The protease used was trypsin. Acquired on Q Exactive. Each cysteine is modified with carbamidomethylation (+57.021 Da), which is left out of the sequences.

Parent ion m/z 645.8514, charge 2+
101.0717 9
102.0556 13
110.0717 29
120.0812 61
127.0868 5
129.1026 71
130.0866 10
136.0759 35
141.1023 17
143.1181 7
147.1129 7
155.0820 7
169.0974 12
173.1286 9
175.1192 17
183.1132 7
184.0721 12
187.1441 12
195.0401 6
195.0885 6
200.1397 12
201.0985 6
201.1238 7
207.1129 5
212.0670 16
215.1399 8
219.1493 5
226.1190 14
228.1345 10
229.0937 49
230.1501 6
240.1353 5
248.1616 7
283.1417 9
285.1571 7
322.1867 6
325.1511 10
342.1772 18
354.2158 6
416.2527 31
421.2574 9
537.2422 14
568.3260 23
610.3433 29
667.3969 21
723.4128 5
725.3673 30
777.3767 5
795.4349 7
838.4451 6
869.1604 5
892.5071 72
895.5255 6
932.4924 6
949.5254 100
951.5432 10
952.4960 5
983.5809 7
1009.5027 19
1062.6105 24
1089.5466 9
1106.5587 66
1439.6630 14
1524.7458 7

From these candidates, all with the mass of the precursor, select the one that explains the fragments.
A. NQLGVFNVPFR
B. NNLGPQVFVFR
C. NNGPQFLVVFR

B, which is NNLGPQVFVFR.

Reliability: near certain, 99%
Assignments: 175.1192 is y_1, 322.1867 is y_2, 421.2574 is y_3, 568.3260 is y_4, 667.3969 is y_5, 892.5071 is y_7, 949.5254 is y_8, 1062.6105 is y_9, 229.0937 is b_2, 342.1772 is b_3, 932.4924 is y_8-NH3, 212.0670 is b_2-NH3, 325.1511 is b_3-NH3, 952.4960 is b_9-NH3, 201.0985 is a_2, 127.0868 is internal GP-CO, 155.0820 is internal GP, 200.1397 is internal NL-CO, 226.1190 is internal PQ, 228.1345 is internal NL, 283.1417 is internal GPQ, 285.1571 is internal NLG, 101.0717 is imm Q, 120.0812 is imm F